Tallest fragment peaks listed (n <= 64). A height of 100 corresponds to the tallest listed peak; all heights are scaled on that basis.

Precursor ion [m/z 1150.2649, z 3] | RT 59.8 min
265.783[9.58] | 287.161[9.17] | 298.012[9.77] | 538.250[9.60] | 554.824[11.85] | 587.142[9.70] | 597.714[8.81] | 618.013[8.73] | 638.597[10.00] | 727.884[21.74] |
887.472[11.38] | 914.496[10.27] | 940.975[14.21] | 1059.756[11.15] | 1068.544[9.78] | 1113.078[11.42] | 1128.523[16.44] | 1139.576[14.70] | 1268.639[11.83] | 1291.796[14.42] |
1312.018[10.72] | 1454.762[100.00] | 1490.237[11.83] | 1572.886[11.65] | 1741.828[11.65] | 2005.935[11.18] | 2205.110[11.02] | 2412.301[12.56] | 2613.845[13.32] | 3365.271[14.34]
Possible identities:
1. TNDRPSIGNLAGAN(deam)SLLNALPEEVIQHTFNLK selected as M+1 (35%)
2. TNDRPSIGNLAGANSLLN(deam)ALPEEVIQHTFNLK selected as M+1 (25%)
Interpreted peaks (first sequence): 887.472 y7 | 1454.762 y12 | 727.884 y12 2+ | 1068.544 b10 | 1139.576 b11 | 940.975 b19 2+

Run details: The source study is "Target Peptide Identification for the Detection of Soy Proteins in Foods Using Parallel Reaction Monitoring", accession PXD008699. Origin (species): Glycine max. Conditions of this sample: material: seed (soy ingredient); extract: Tris-HCl urea DTT PVPP buffer, tryptic digest. The digest was prepared with trypsin. Tandem mass spectra were obtained on Q Exactive by means of HCD fragmentation.